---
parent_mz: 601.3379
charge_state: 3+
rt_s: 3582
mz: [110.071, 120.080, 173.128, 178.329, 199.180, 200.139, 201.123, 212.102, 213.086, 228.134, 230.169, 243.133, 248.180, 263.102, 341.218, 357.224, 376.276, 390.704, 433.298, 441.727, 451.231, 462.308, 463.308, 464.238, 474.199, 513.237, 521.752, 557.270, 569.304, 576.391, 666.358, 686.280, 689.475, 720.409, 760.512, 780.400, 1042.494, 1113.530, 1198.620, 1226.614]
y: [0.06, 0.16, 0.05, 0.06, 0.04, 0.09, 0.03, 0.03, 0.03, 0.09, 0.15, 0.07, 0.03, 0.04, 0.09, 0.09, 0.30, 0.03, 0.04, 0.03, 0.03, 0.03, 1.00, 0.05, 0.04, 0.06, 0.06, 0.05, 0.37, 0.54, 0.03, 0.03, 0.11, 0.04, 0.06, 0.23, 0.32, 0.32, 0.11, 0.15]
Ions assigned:
y1	376.276
y2	463.308
y3	576.391
y4	689.475
y5	760.512
b2	201.123
b3	357.224
b5	569.304
b6	666.358
b7	780.400
b7^2	390.704
b8^2	464.238
b9	1042.494
b9^2	521.752
b10	1113.530
b10^2	557.270
b11	1226.614
b9-NH3^2	513.237
a2	173.128
a11	1198.620
PN internal	212.102
PD internal	213.086
FD internal	263.102
DPNF internal	474.199
PDPNFD internal	686.280
imm. F	120.080
tag ion	230.169
Sequence: SLRPDPNFDALISK[+229.1629] (firm, 99%)
Calculated monoisotopic mass: 1800.9937 Da; Error: -1.0 ppm; Cleavages seen: 11 of 13; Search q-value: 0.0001; Observed mass: 1800.992 Da

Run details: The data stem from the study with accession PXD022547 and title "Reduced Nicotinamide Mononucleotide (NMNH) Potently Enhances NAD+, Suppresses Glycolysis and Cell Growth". The sample under study is from Homo sapiens. The sample: material: cultured cells. The digestion used trypsin. The measurements used Orbitrap Fusion Lumos as the mass spectrometer and HCD for fragmentation.